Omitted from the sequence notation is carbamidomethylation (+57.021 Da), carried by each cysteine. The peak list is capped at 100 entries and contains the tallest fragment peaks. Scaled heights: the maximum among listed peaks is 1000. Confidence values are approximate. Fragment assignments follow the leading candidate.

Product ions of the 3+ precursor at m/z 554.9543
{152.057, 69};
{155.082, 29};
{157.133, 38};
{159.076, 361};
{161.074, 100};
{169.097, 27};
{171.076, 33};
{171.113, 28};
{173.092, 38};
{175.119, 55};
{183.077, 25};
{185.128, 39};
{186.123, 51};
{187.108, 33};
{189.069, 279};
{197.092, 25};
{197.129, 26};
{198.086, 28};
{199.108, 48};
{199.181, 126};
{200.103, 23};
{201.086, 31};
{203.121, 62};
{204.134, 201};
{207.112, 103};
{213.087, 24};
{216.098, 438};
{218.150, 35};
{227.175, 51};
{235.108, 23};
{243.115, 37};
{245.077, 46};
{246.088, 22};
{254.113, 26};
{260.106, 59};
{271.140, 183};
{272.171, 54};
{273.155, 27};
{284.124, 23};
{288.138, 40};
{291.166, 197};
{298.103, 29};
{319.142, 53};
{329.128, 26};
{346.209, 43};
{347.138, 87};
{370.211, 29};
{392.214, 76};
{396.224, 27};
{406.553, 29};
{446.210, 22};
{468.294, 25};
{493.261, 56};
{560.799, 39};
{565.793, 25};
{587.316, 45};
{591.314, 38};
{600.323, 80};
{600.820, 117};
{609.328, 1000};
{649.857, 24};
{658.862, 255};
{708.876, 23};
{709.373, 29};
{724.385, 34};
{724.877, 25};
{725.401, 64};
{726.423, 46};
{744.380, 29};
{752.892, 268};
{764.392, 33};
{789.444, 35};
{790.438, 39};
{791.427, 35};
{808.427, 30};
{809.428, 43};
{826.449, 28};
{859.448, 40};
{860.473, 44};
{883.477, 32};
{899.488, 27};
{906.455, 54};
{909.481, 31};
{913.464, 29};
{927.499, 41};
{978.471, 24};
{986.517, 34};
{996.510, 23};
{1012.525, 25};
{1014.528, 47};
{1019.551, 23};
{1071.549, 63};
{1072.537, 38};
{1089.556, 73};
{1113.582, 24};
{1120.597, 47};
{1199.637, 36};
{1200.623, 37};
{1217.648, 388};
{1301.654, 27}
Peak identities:
m/z 204.134: y2 +GK
m/z 291.166: y3 +S
m/z 392.214: y4 +T
m/z 493.261: y5 +T
m/z 906.455: y8 +RQE
m/z 1019.551: y9 +I
m/z 1120.597: y10 +T
m/z 560.799: y10^2+
m/z 1217.648: y11 +P
m/z 609.328: y11^2+
m/z 658.862: y12^2+ +V
m/z 724.385: y13^2+ +M
m/z 752.892: y14^2+ +G
m/z 159.076: b2 +SA
m/z 216.098: b3 +G
m/z 347.138: b4 +M
m/z 446.210: b5 +V
m/z 186.123: y2-18
m/z 187.108: y2-17
m/z 273.155: y3-18
m/z 1199.637: y11-18
m/z 1200.623: y11-17
m/z 600.323: y11-18^2+
m/z 600.820: y11-17^2+
m/z 649.857: y12-18^2+
m/z 744.380: y14-17^2+
m/z 198.086: b3-18
m/z 329.128: b4-18
m/z 319.142: a4
m/z 161.074: int(GM-28)
m/z 171.113: int(PT-28)
m/z 189.069: int(GM)
m/z 197.129: int(VP)
m/z 199.108: int(PT)
m/z 260.106: int(AGM)
m/z 288.138: int(GMV)
m/z 468.294: int(PTIR)
Proposed sequence: SAGMVPTIRQETTSGK
Confidence: 99%
Modified residues: none
Molecular formula: C68H119N21O25S
Error: +0.2 ppm
Cleavages seen: 11 of 15
Protein's organism: Ruegeria pomeroyi
Residues whose order the peaks leave open: S1-A2, R9-E11, G15-K16

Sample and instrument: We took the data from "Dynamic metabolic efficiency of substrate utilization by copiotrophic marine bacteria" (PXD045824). The study's record names Alteromonas macleodii and Ruegeria pomeroyi DSS-3. Experimental condition: strain: DSS-3; material: cells; medium: glucose + acetate. For digestion, trypsin was used. The instrument was Orbitrap Fusion.